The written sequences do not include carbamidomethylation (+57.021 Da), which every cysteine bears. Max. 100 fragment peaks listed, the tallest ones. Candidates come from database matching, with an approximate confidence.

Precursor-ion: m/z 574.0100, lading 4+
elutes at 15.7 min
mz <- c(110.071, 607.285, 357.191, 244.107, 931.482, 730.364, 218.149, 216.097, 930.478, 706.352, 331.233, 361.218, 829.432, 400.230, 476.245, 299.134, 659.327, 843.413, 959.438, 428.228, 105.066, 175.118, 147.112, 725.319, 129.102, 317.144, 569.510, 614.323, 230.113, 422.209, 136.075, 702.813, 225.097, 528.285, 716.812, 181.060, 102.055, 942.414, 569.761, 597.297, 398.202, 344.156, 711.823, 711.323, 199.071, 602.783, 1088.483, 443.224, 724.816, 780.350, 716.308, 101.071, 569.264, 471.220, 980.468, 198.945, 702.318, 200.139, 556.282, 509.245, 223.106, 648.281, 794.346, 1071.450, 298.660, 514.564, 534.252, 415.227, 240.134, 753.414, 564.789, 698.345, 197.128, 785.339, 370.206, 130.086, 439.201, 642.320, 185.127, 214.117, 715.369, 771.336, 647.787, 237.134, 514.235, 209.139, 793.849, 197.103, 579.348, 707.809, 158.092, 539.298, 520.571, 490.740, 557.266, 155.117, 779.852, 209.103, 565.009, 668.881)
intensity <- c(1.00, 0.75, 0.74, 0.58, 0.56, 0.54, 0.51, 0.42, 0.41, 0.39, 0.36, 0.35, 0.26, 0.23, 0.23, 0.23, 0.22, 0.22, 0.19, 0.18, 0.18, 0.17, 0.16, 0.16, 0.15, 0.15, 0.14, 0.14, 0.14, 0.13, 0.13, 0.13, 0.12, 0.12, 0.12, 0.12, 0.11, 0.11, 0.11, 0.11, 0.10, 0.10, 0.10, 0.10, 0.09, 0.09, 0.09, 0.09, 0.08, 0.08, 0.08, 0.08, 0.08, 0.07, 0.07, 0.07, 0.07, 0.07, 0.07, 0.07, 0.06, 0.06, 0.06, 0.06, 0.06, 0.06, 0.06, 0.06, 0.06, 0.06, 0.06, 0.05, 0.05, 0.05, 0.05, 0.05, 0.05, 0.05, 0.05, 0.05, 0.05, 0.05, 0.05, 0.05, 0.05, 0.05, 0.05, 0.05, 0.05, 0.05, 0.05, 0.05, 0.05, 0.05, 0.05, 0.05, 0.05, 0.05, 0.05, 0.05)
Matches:
1. QLRTDTEDEHSHHVMDSVR isolated at M+1, probability 0.90
Modifications: none | Formula: C92H146N32O35S | Protein: Tetratricopeptide repeat protein 5 (TTC5, Q8N0Z6) | Protein's organism: Homo sapiens | Precursor neutral mass: 2292.011 Da (M+1 peak) | Order taken from the database: Q1-D5, S17-V18
Matched peaks:
101.071 → a1
102.055 → imm. E
110.071 → imm. H
158.092 → y1-NH3
175.118 → y1
230.113 → y4-NH3++
298.660 → b5-H2O++
361.218 → y3
422.209 → y7++
471.220 → b8-H2O++
476.245 → y4
490.740 → y8++
534.252 → y9++
569.264 → precursor-H2O++++
569.510 → precursor-NH3++++
569.761 → precursor-NH3++++ isotope
597.297 → b5-NH3
602.783 → y10++
607.285 → y5
614.323 → b5
647.787 → b11-H2O++
648.281 → b11-NH3++
698.345 → b6-NH3
706.352 → y6
715.369 → b6
716.308 → b12-H2O++
716.812 → b12-NH3++
724.816 → y12++
725.319 → b12++
785.339 → b13-NH3++
793.849 → b13++
794.346 → b13++ isotope
843.413 → y7
942.414 → b8-NH3
959.438 → b8
980.468 → y8
1071.450 → b9-NH3
1088.483 → b9
Probable co-eluting peptide: SQTVAMQGPAR (2+, m/z 573.29): b2 216.097, b3 317.144, y4 400.230, y5 528.285, y6 659.327, y7 730.364, y8 829.432, y9 930.478

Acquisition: Sample source (organism): Homo sapiens. Sample details: strain: HEK293; material: cells; extract: total proteome; method: SILAC labelling; fraction: 09. Cleavage enzyme: trypsin. Peptide fragmentation: HCD.